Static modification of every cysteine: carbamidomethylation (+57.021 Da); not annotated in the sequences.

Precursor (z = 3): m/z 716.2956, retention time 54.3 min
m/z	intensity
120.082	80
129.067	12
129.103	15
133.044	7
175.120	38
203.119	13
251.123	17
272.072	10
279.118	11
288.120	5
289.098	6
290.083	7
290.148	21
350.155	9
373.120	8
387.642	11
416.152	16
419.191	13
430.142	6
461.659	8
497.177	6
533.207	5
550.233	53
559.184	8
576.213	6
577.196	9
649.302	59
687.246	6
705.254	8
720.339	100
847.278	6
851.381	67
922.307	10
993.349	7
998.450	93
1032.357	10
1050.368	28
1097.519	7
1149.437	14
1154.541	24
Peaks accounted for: 120.082 = imm(F); 129.067 = internal-GA; 133.044 = imm(C(cam)); 175.120 = y1; 251.123 = internal-FM-28; 272.072 = b2-18; 279.118 = internal-FM; 288.120 = internal-TGE; 289.098 = internal-QC; 290.083 = b2; 290.148 = y2; 350.155 = internal-FMA; 373.120 = b3-18; 419.191 = y3; 430.142 = b4-18; 533.207 = y4-17; 550.233 = y4; 559.184 = b5-18; 577.196 = b5; 649.302 = y5; 687.246 = b6-18; 705.254 = b6; 720.339 = y6; 847.278 = b7-18; 851.381 = y7; 922.307 = b8; 993.349 = b9; 998.450 = y8; 1032.357 = b10-18; 1050.368 = b10; 1097.519 = y9; 1149.437 = b11; 1154.541 = y10
Proposed peptides:
1. ECTGEQCGAGVFMAVMEDR | 99%
Modifications: only the fixed ones | Chemical formula: C85H135N25O32S4 | Mass error: +2.9 ppm | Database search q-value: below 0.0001 | Protein match: Ubiquitin-ribosomal protein eS31 fusion protein (LOC113506374, A0A7E5WXJ8) | Taxon: Trichoplusia ni | Neutral mass: 2145.865 Da | Residues the ladder does not order: E1-C2, T3-E5, C7-G8

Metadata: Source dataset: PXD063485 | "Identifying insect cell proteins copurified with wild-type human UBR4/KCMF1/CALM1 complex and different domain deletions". The material is from Trichoplusia ni. Sample conditions: strain: High Five cells; material: purified recombinant human UBR4/KCMF1/CALM1 complex with copurified insect proteins; extract: HisTrap affinity and size-exclusion purification. Digested with trypsin. Instrument and fragmentation method: Orbitrap Exploris 480, HCD.